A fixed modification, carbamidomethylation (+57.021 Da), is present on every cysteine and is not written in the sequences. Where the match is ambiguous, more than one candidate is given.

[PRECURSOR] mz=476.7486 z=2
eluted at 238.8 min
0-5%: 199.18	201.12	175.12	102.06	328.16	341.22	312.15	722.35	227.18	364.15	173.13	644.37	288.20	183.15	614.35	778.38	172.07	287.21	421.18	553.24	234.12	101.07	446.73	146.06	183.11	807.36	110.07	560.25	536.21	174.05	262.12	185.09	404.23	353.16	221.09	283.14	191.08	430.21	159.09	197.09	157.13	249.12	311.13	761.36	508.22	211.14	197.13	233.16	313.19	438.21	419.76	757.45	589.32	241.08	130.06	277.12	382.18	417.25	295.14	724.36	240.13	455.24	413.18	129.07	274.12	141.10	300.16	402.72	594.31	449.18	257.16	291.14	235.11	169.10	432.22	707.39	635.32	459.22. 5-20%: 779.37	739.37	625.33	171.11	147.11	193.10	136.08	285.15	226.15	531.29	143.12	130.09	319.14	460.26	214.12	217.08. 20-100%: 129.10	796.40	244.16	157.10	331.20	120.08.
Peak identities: [(147.11, "y1 +K"), (244.16, "y2 +P"), (331.20, "y3 +S"), (625.33, "y5 +FF"), (739.37, "y6 +N"), (796.40, "y7 +G"), (157.10, "b1 +(carb)-L"), (214.12, "b2 +G"), (328.16, "b3 +N"), (130.09, "y1-NH3"), (226.15, "y2-H2O"), (313.19, "y3-H2O"), (460.26, "y4-H2O"), (722.35, "y6-NH3"), (778.38, "y7-H2O"), (779.37, "y7-NH3"), (311.13, "b3-NH3"), (129.10, "a1"), (300.16, "a3"), (172.07, "internal GN"), (185.09, "internal SP"), (234.12, "internal NF-CO"), (235.11, "internal FS"), (262.12, "internal NF"), (295.14, "internal FF"), (319.14, "internal GNF"), (382.18, "internal FFS"), (120.08, "Imm-F")]
Leading candidate: (carb)-LGNFFSPK (almost certain)
Modified residues: carbamylation on the N-terminus | Molecular formula: C45H65N11O12 | Monoisotopic mass: 951.4814 Da | Bonds covered: 6 of 7 | From protein: Ras GTPase-activating-like protein IQGAP1 (IQGAP1, P46940) | Residues: 81-88 | Protein's organism: Homo sapiens | Measured neutral mass: 951.483 Da | Order not fixed by the main ion series: none

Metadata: Sample species: Homo sapiens. Recorded for this sample: material: primary fallopian tube epithelial cells. The proteins were cleaved with trypsin. Fragmentation by HCD.